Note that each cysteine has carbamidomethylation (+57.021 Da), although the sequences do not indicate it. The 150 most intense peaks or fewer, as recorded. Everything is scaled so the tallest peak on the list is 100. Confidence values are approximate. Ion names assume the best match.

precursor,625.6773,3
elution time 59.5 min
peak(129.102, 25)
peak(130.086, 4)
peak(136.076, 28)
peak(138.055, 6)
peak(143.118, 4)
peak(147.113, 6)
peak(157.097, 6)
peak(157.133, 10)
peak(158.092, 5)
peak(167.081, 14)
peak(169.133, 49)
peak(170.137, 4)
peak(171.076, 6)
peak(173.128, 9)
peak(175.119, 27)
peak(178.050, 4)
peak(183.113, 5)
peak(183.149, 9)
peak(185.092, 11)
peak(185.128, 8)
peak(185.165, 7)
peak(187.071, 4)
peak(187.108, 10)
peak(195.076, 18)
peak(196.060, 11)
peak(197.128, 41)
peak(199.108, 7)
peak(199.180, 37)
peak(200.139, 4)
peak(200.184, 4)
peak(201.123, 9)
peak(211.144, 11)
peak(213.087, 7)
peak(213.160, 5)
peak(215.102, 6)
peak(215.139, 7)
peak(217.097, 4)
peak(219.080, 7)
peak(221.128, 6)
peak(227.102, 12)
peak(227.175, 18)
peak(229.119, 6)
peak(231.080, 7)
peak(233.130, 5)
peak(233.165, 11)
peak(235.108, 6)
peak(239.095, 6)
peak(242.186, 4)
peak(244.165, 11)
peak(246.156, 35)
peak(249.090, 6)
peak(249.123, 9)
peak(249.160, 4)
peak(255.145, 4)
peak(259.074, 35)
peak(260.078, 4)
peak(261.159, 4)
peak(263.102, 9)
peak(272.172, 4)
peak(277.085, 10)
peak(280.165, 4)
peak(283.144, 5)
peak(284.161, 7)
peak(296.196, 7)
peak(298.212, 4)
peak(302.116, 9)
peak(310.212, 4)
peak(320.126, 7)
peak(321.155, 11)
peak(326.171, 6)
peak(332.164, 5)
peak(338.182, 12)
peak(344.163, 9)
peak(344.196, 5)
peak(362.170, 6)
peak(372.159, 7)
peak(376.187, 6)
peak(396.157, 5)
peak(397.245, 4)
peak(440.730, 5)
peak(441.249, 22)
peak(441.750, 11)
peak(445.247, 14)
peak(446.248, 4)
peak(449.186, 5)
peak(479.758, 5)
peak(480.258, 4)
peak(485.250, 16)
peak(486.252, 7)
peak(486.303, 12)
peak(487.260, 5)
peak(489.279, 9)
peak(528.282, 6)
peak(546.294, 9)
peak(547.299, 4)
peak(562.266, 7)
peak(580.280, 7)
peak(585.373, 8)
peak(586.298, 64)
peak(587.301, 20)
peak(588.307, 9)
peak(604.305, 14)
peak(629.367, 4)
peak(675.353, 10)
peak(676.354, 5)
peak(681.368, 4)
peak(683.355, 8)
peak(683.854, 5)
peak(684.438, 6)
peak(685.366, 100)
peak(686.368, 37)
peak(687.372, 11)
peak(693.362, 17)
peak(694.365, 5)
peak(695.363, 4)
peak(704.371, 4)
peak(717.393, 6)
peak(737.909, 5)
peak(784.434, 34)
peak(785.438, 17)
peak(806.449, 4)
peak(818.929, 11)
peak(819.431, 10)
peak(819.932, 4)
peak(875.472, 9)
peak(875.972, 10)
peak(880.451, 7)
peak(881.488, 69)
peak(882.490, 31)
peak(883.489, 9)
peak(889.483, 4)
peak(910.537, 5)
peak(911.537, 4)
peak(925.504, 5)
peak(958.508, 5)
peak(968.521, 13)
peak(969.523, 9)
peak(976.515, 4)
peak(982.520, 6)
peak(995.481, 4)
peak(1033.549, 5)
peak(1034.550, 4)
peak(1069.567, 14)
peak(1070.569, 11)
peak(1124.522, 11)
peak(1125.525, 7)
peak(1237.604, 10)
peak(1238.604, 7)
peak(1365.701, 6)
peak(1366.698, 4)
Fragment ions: {"175.119": "y1 +R", "338.182": "y2 +Y", "485.250": "y3 +F", "586.298": "y4 +T", "685.366": "y5 +V", "784.434": "y6 +V", "881.488": "y7 +P", "441.249": "y7^2", "968.521": "y8 +S", "1069.567": "y9 +T", "227.175": "b2 +LL", "298.212": "b3 +A", "445.247": "b4 +M(+15.99)", "546.294": "b5 +T", "693.362": "b6 +F", "806.449": "b7 +L", "158.092": "y1-17", "321.155": "y2-17", "528.282": "b5-18", "629.367": "b6-64", "675.353": "b6-18", "889.483": "b8-18", "976.515": "b9-18", "199.180": "a2", "157.097": "internal SP-28", "157.133": "internal LA-28", "167.081": "internal SP-18", "169.133": "internal PV-28", "173.128": "internal VT-28", "183.113": "internal VT-18", "185.092": "internal SP", "185.128": "internal LA", "197.128": "internal PV", "201.123": "internal VT", "215.139": "internal LT", "219.080": "internal AM(+15.99)", "221.128": "internal TF-28", "231.080": "internal M(+15.99)T-18", "233.165": "internal FL-28", "249.090": "internal M(+15.99)T", "249.123": "internal TF", "261.159": "internal FL", "284.161": "internal SPV", "296.196": "internal PVV", "302.116": "internal AM(+15.99)T-18", "320.126": "internal AM(+15.99)T", "332.164": "internal LAM(+15.99)", "396.157": "internal M(+15.99)TF", "397.245": "internal PVVT", "136.076": "immonium Y", "170.137": "internal PV-28 13C", "200.184": "a2 13C", "441.750": "y7^2 13C", "446.248": "b4 13C", "486.252": "y3 13C", "547.299": "b5 13C", "587.301": "y4 13C", "588.307": "y4 13C2", "676.354": "b6-18 13C", "686.368": "y5 13C", "687.372": "y5 13C2", "694.365": "b6 13C", "695.363": "b6 13C2", "785.438": "y6 13C", "882.490": "y7 13C", "883.489": "y7 13C2", "969.523": "y8 13C", "1070.569": "y9 13C"}
Putative peptide: LLAM(+15.99)TFLTSPVVTFYR (0.99)
Precursor mass error: +4.7 ppm | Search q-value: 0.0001 | Organism: Acetivibrio thermocellus | Observed mass: 1874.010 Da | Order not fixed by the main ion series: none

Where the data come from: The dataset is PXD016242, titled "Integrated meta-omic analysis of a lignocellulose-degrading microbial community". Conditions of this sample: organism: SEM1b microbial consortium (Ruminiclostridium thermocellum, Coprothermobacter proteolyticus, Methanothermobacter thermautotrophicus and others); material: cells from culture; medium: spruce cellulose medium; time: 23 h. Digestion enzyme: trypsin. These are HCD spectra acquired on Q Exactive.